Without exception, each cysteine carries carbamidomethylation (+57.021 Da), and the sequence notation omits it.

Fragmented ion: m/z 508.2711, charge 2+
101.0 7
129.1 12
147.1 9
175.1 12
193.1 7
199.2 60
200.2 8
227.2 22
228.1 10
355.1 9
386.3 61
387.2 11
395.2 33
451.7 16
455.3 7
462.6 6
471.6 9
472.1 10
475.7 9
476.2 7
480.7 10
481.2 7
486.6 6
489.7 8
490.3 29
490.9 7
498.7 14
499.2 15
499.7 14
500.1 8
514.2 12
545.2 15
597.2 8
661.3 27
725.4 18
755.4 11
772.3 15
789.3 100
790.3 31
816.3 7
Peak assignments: 175.1 (y1 +R), 386.3 (y3 +PN), 514.2 (y4 +Q), 661.3 (y5 +M[+15.9949]), 789.3 (y6 +Q), 395.2 (y6++), 451.7 (y7++ +I), 227.2 (b2 +LI), 355.1 (b3 +Q), 199.2 (a2), 499.2 (precursor-H2O++), 387.2 (y3 isotope), 790.3 (y6 isotope)
Plausible peptides:
#1 LIQM[+15.9949]QPNR (99%)
Modified residues: oxidation on M4
Calculated monoisotopic mass: 1014.5280 Da
Bonds covered: 6 of 7
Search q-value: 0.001
Measured neutral mass: 1014.528 Da

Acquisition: Taxon: Mus musculus. Protein cleavage by trypsin. Recorded with HCD fragmentation (instrument: Orbitrap Fusion Lumos). Low-resolution MS/MS; allow 0.5 m/z on fragment masses.